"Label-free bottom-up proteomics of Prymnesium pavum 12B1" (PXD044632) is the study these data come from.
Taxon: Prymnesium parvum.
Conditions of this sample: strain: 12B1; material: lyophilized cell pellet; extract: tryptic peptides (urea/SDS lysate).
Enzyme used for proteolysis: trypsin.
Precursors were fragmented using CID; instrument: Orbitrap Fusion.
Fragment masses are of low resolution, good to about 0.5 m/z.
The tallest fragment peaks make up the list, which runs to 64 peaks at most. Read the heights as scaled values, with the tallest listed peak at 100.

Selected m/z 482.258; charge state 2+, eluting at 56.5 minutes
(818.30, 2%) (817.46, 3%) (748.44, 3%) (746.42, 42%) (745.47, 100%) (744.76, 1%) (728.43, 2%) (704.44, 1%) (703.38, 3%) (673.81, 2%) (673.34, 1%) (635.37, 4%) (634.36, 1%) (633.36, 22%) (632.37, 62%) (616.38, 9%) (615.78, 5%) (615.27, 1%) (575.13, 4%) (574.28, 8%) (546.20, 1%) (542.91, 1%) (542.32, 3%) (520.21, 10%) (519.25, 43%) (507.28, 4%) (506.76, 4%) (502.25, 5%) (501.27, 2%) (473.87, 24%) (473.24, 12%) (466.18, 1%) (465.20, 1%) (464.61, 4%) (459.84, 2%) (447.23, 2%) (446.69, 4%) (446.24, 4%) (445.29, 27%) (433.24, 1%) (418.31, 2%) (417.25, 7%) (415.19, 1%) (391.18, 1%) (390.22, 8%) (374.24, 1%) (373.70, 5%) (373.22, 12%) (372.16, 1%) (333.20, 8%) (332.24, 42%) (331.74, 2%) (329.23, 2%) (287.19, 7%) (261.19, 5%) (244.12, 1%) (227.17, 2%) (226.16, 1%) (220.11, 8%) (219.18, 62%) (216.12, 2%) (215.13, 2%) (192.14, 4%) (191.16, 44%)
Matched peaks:
ion	m/z
a(2)	191.16
b(2)	219.18
y(2)	261.19
b(3)	332.24
y(3)-NH3 or y(6)^2	373.22
y(3)	390.22
y(3) iso1	391.18
b(4)	445.29
b(4) iso1	446.24
prec-H2O^2	473.24
y(4)-NH3	502.25
y(4)	519.25
y(4) iso1	520.21
b(5)	574.28
b(5) iso1	575.13
y(5)	632.37
y(5) iso1	633.36
b(6)	703.38
b(6) iso1	704.44
y(6)	745.47
y(6) iso1	746.42
b(7)	817.46
b(7) iso1	818.30
Candidate sequences:
- AFLIEENK, 0.99
Mods: none | Calculated mass: 962.5073 Da | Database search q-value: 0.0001 | Protein: 60S ribosomal protein L34 (AB1Y20_004793, A0AB34J077) | Residues: 94-101 | Taxon: Prymnesium parvum | Neutral mass: 962.501 Da | Residues whose order the peaks leave open: A1-F2